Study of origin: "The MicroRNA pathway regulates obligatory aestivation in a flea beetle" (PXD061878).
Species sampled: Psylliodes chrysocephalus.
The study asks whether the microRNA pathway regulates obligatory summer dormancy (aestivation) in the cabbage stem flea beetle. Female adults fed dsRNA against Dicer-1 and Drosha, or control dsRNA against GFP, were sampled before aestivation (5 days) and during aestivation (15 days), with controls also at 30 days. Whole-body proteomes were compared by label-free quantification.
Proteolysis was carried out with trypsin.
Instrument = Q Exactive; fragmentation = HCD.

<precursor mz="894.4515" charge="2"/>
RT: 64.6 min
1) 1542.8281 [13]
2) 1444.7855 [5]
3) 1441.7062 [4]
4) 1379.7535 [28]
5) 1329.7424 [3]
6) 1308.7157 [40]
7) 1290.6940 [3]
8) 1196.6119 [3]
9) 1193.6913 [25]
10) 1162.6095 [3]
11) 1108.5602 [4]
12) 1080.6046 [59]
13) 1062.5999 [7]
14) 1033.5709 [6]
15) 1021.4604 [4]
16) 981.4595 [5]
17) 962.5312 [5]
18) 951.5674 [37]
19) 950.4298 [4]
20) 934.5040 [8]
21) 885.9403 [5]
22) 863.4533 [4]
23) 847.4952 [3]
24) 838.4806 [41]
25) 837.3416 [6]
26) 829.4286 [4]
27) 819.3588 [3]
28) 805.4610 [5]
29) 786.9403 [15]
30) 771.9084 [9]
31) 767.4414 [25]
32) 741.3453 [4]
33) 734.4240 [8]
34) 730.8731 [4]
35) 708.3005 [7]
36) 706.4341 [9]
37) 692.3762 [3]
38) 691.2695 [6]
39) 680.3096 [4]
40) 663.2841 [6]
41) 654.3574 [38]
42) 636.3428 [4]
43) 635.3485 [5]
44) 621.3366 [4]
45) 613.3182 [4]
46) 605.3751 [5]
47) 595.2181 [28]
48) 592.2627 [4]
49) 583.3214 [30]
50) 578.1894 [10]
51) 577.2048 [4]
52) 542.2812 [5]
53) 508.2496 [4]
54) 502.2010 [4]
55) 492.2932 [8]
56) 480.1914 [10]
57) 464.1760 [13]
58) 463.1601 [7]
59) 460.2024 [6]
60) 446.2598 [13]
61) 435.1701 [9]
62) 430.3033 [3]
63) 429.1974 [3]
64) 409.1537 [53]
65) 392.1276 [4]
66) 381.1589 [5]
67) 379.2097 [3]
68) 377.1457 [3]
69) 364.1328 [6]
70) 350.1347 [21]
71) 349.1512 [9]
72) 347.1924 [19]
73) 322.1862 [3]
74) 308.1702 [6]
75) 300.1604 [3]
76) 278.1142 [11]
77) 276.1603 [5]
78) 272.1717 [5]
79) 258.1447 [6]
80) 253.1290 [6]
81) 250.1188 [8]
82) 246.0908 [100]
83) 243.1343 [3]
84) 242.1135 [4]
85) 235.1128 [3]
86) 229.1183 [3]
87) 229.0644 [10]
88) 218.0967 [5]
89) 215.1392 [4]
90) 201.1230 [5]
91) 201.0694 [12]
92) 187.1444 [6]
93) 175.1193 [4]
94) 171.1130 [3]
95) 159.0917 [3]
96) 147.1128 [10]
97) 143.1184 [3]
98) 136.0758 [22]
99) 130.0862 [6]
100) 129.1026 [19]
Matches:
1. MNYADIELAIAHVAEK, 99%
Chemical formula: C79H126N20O25S | Calculated mass: 1786.8924 Da | Backbone bonds with an ion: 13 of 15 | Protein: Dihydrolipoyllysine-residue succinyltransferase component of 2-oxoglutarate dehydrogenase complex, mitochondrial (PSYICH_LOCUS15619, A0A9P0DBL7) | Precursor neutral mass: 1786.888 Da
Assignments: {"129.1026": "y1-H2O", "130.0862": "y1-NH3", "136.0758": "immonium Y", "143.1184": "internal-VA-CO", "147.1128": "y1", "171.1130": "internal-VA", "201.1230": "internal-DI-CO", "215.1392": "internal-IE-CO", "218.0967": "a2", "229.0644": "b2-NH3", "229.1183": "internal-DI", "243.1343": "internal-IE", "246.0908": "b2", "250.1188": "internal-NY-CO", "258.1447": "y2-H2O", "278.1142": "internal-NY", "308.1702": "internal-AHV", "322.1862": "internal-IAH", "347.1924": "y3", "349.1512": "internal-NYA", "350.1347": "internal-YAD", "379.2097": "internal-AHVA", "381.1589": "a3", "392.1276": "b3-NH3", "409.1537": "b3", "429.1974": "internal-ADIE", "446.2598": "y4", "463.1601": "b4-NH3", "464.1760": "internal-NYAD", "480.1914": "b4", "577.2048": "b5-H2O", "578.1894": "b5-NH3", "583.3214": "y5", "595.2181": "b5", "636.3428": "y6-H2O", "654.3574": "y6", "680.3096": "a6", "691.2695": "b6-NH3", "708.3005": "b6", "767.4414": "y7", "771.9084": "y14++", "837.3416": "b7", "838.4806": "y8", "885.9403": "precursor-NH3++", "950.4298": "b8", "951.5674": "y9", "1021.4604": "b9", "1062.5999": "y10-H2O", "1080.6046": "y10", "1193.6913": "y11", "1290.6940": "y12-H2O", "1308.7157": "y12", "1379.7535": "y13", "1441.7062": "b13", "1542.8281": "y14"}